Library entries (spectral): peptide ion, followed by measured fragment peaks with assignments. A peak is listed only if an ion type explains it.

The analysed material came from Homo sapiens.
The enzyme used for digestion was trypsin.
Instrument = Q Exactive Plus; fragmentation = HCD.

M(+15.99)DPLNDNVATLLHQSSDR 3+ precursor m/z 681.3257
1127.576 ... 19 (y10)
1056.548 ... 11 (y9)
890.450 ... 48 (y16^2+)
881.944 ... 7 (y16-NH3^2+)
842.418 ... 26 (y7)
841.930 ... 11 (y15^2+)
785.387 ... 24 (y14^2+)
776.874 ... 7 (y14-NH3^2+)
729.323 ... 26 (y6)
659.995 ... 7 (parent-CH4SO^3+)
594.305 ... 37 (y16^3+ isotope)
593.971 ... 26 (y16^3+)
592.263 ... 8 (y5)
564.294 ... 7 (y10^2+)
555.778 ... 18 (y10-NH3^2+)
360.121 ... 7 (b3)
296.126 ... 8 (b3-CH4SO)
263.069 ... 22 (b2)
199.071 ... 8 (b2-CH4SO)
175.119 ... 14 (y1)
110.071 ... 100 (immonium H)
Assignment confidence: 99%